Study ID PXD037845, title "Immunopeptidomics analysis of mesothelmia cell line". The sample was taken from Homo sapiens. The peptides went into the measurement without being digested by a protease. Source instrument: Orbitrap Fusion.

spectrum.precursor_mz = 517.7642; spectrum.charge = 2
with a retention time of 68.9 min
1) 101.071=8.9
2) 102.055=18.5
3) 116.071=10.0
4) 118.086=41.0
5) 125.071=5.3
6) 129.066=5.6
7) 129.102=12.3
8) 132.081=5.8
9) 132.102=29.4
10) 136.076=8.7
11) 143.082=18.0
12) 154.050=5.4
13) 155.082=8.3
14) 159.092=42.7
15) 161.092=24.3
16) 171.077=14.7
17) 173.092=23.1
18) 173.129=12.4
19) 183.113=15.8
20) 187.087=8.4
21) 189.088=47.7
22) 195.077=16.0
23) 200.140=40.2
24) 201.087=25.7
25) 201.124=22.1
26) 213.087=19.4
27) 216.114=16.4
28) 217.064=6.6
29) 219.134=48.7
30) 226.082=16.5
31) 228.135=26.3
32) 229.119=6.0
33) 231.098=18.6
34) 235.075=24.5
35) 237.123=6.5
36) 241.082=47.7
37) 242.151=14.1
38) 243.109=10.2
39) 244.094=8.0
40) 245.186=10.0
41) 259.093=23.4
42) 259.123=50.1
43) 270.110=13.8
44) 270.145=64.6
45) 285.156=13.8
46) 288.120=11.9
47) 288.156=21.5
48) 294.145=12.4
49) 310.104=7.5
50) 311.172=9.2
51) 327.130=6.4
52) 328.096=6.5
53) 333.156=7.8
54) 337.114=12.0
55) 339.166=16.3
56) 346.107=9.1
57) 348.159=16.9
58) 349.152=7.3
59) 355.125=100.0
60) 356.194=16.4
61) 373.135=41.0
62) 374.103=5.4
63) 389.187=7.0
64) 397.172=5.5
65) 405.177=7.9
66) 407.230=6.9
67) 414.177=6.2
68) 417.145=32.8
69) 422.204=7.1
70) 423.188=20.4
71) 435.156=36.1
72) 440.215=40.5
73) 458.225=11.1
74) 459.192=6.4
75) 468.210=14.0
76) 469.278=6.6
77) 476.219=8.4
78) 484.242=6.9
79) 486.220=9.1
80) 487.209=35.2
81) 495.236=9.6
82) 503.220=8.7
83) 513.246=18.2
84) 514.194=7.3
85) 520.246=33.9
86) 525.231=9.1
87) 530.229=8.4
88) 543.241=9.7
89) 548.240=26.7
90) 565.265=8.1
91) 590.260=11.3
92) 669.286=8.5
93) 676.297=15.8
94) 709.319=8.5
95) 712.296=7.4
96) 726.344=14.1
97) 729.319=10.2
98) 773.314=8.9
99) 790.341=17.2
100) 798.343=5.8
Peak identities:
y1	132.102
y2	245.186
b2	201.087
b3	288.120
b4	435.156
b5	548.240
b6	676.297
b7	790.341
y4-18	469.278
b3-18	270.110
b4-18	417.145
b5-64	484.242
b5-18	530.229
b7-64	726.344
b7-17	773.314
a2	173.092
a5	520.246
imm(Q)	101.071
imm(E)	102.055
Proposed peptide: AESM[Oxidation]IQNLI
Chance of being right: 90%
Calculated monoisotopic mass: 1033.5114 Da | Precursor error: +2.4 ppm | Backbone bonds with an ion: 7 of 8 | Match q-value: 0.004 | Protein match: Protein diaphanous homolog 3 (DIAPH3, Q9NSV4) | Protein positions: 750-758 | Protein's organism: Homo sapiens | Precursor neutral mass: 1033.514 Da | Order not shown by the fragments: A1-E2
Probable second peptide in the scan: EENIGWSTV/2 at m/z 517.74, with y1 118.086, y2 219.134, b2 259.093, b3 373.135, b4 486.220, b5 543.241, b6 729.319